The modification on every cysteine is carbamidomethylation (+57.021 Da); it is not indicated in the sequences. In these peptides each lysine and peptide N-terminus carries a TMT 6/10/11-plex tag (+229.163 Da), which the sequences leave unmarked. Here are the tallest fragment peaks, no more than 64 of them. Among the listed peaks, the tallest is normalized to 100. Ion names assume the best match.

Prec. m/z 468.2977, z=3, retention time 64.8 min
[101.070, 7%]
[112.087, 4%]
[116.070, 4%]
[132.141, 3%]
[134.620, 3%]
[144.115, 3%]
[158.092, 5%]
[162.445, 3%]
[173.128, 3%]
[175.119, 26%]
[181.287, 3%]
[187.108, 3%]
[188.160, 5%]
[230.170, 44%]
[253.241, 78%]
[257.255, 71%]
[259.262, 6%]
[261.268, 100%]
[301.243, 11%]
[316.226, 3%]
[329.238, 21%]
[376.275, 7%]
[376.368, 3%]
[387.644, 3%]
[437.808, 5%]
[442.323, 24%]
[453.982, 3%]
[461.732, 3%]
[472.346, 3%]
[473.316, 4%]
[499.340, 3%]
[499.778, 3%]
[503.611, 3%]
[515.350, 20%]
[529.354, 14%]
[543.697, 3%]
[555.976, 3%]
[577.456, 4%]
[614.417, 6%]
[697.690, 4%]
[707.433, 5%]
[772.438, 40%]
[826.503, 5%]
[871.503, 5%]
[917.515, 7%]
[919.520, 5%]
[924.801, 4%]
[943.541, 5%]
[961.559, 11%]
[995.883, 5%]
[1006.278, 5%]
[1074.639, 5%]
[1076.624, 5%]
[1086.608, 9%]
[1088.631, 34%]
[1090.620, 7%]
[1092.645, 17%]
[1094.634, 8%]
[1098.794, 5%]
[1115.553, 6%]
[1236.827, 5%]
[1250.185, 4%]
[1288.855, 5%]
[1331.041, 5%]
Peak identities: y1 +R at 175.119; y3++ +VK at 316.226; y6 +SQD at 961.559; y7 +L at 1074.639; b1 +V at 329.238; b2 +L at 442.323; b3 +S at 529.354; b5 +QD at 772.438; b6 +V at 871.503; y1-NH3 at 158.092; y2-NH3 at 515.350; y3-NH3 at 614.417; a1 at 301.243; immonium Q at 101.070; immonium R-NH3 at 112.087; tag ion at 230.170
Candidate: VLSQDVKR - very strong, 99%
Modified residues: only the fixed ones; Formula: C56[13C]8H113N15[15N]2O17; Matched intensity: 33%; Bond coverage: 6 of 7; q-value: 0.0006; Residues whose order the peaks leave open: Q4-D5

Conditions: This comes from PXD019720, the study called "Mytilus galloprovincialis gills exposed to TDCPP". Organism: Mytilus galloprovincialis. The digest was prepared with trypsin. Note that the instrument was LTQ Orbitrap Elite.